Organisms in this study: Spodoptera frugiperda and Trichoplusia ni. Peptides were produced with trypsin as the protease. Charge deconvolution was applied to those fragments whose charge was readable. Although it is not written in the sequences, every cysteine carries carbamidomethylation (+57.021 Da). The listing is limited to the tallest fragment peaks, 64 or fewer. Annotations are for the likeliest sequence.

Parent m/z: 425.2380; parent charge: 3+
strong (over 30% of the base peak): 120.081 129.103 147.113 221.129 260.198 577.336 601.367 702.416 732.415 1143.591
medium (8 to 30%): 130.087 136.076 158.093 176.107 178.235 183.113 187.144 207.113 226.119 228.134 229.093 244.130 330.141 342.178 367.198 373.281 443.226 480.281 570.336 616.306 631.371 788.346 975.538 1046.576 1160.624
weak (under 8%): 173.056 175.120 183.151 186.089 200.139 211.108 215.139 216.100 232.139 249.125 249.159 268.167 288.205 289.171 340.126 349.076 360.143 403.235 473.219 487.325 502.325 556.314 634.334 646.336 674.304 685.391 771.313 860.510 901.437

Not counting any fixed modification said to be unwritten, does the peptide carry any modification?
No, there is none to report.

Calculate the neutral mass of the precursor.
It is 1272.692 Da, since (m/z − 1.00728) × 3 gives that value.

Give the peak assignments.
129.103 = y1-H2O, 130.087 = y1-NH3, 147.113 = y1, 187.144 = y3++, 200.139 = a2, 211.108 = b2-NH3, 228.134 = b2, 260.198 = y2, 360.143 = internal TEE, 373.281 = y3, 502.325 = y4, 631.371 = y5, 732.415 = y6, 860.510 = y7, 901.437 = b8, 975.538 = y8, 1046.576 = y9, 1143.591 = y10-NH3, 1160.624 = y10

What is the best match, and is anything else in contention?
LNADKTEEILK - 99%

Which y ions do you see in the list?
y1, y2, y3, y4, y5, y6, y7, y8, y9 and y10.

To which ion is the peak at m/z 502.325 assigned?
The peak at m/z 502.325 is assigned to y4, which represents the last 4 residues (EILK), charge 1+.

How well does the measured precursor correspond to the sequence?
Taking 425.2381 as the calculated m/z, the error equals -0.3 ppm.

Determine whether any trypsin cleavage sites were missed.
The peptide has 1, after K5.